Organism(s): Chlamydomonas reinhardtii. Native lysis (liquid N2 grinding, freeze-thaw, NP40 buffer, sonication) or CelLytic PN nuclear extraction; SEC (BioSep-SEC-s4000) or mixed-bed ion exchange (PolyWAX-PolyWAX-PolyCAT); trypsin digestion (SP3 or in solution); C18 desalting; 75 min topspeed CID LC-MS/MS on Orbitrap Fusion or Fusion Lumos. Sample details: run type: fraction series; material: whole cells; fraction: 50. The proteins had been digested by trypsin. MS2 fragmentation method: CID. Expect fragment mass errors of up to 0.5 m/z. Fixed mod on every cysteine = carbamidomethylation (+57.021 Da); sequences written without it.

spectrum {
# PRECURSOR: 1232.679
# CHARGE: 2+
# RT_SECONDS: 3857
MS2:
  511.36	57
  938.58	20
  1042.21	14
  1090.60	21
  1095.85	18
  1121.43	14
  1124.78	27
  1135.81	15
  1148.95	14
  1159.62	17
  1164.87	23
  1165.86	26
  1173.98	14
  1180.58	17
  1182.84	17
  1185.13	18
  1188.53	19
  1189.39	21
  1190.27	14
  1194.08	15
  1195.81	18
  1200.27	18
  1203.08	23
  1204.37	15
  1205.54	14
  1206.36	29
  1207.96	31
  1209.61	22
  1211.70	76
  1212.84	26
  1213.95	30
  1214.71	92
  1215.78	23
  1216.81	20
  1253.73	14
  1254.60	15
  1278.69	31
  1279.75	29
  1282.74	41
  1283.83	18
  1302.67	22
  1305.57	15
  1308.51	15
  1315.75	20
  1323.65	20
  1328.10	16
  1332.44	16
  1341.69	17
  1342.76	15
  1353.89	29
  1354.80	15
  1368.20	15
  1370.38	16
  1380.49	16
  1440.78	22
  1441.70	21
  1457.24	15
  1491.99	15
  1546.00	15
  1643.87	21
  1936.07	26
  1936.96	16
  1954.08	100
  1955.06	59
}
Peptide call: SENLLQLLLSAASWDAQLPPAVK 90%
Chemical formula: C112H182N28O34
Explained intensity: 39%
Bond coverage: 7 of 22
From protein: Importin N-terminal domain-containing protein (CHLRE_02g084650v5, A0A2K3E0S6)
Protein positions: 155-177
Taxon: Chlamydomonas reinhardtii
Observed mass: 2463.343 Da
Peak annotations:
- 1954.08: b18
- 1211.70: y11
- 1955.06: b18 iso1
- 511.36: y5
- 1282.74: y12
- 1353.89: y13
- 1124.78: y10 or y21++
- 1936.07: b18-H2O
- 1212.84: y11 iso1
- 1440.78: y14
- 1441.70: y14 iso1
- 1189.39: y22++
- 938.58: y9
- 1283.83: y12 iso1
- 1182.84: b11
- 1936.96: b18-H2O iso1
- 1354.80: y13 iso1
- 1253.73: b12